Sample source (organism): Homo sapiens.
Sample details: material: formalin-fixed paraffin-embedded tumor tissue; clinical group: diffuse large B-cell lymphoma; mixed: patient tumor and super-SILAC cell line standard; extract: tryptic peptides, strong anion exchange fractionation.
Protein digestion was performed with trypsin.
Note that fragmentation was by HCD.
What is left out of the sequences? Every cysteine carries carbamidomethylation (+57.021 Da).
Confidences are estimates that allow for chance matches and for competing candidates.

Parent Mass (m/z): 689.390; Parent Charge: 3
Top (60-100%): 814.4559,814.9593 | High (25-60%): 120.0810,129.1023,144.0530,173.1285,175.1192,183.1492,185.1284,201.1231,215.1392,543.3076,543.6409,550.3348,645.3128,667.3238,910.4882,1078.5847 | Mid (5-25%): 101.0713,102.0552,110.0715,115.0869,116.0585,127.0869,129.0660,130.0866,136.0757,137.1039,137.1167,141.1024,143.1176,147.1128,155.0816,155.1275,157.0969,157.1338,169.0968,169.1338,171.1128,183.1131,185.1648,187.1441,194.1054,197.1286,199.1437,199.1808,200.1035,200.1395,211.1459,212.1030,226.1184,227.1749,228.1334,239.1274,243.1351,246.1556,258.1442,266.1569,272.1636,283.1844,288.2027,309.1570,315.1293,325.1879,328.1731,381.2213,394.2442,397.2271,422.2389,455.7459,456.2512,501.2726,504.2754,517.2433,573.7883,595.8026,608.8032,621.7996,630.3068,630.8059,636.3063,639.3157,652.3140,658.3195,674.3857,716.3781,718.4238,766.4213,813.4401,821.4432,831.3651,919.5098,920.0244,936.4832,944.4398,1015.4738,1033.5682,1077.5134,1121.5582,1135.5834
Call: AGVPLPPN[Deamidated]LKPAPPPTIEEK
Confidence: 99%
Runners-up: none
Chemical formula: C96H156N22O28 | Calculated monoisotopic mass: 2065.1459 Da | Explained intensity: 23% | Observed mass: 2065.148 Da | Order not fixed by the main ion series: A1-G2, P7-K10, P11-A12, P15-E19
Ions assigned: 147.11 = y1, 716.38 = y6, 813.44 = y7, 910.49 = y8, 455.75 = y8^2, 1078.58 = y10, 766.42 = y14^2, 814.96 = y15^2, 920.02 = y17^2, 129.07 = b2, 228.13 = b3, 325.19 = b4, 129.10 = y1-H2O, 130.09 = y1-NH3, 258.14 = y2-H2O, 101.07 = a2, 200.14 = a3, 102.06 = immonium E, 456.25 = y8^2 13C